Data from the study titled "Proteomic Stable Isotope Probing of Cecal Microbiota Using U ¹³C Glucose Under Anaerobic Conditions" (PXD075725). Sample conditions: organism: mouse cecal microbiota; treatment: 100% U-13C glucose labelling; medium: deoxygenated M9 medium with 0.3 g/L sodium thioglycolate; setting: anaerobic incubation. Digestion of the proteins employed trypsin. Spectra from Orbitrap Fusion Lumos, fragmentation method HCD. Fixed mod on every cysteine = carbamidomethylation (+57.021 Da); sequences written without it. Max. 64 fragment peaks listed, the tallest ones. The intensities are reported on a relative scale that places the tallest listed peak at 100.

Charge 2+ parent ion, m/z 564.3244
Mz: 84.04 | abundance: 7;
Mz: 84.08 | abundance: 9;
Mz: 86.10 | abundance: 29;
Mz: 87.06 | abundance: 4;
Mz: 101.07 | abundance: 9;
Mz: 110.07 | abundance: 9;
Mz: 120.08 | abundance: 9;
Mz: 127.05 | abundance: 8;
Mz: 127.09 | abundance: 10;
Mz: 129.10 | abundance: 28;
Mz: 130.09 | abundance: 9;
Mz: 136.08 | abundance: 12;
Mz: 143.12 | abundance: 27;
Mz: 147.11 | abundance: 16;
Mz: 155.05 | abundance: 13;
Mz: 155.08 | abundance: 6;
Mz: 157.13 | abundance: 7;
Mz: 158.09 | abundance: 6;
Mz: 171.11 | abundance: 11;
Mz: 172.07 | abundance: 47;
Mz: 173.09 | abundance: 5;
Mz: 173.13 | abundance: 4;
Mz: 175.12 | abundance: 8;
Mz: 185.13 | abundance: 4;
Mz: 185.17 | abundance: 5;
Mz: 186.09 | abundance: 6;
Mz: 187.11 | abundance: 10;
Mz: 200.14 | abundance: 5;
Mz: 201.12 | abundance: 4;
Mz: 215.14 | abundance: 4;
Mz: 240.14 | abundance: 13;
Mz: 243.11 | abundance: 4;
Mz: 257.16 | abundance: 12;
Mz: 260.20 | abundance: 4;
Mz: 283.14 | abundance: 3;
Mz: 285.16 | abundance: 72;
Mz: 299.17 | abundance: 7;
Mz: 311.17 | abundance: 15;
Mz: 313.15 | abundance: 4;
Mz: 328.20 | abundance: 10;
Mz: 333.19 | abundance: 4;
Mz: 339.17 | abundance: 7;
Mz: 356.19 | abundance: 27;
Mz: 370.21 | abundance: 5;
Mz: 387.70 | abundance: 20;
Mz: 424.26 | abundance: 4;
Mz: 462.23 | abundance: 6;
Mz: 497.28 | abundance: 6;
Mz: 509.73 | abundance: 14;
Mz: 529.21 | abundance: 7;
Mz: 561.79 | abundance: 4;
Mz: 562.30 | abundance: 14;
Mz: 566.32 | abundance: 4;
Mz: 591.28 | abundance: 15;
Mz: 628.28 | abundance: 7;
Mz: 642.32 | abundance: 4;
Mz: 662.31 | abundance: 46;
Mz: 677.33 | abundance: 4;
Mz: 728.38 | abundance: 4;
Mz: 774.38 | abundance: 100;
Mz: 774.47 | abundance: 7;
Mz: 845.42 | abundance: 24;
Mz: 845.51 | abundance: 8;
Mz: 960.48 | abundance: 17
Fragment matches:
| m/z | ion |
|---|---|
| 147.11 | y1 |
| 260.20 | y2 |
| 774.47 | y7 |
| 845.51 | y8 |
| 155.08 | b2 |
| 283.14 | b3 |
| 129.10 | y1-H2O |
| 130.09 | y1-NH3 |
| 127.09 | a2 |
| 84.04 | immonium Q-NH3 |
| 84.08 | immonium K-NH3 |
| 86.10 | immonium L/I |
| 87.06 | immonium N |
| 101.07 | immonium Q |
Sequences that fit: {"GPQATNVTVIK": "leaning, 80%", "NGLAGENIVLK": "doubtful, 10%"}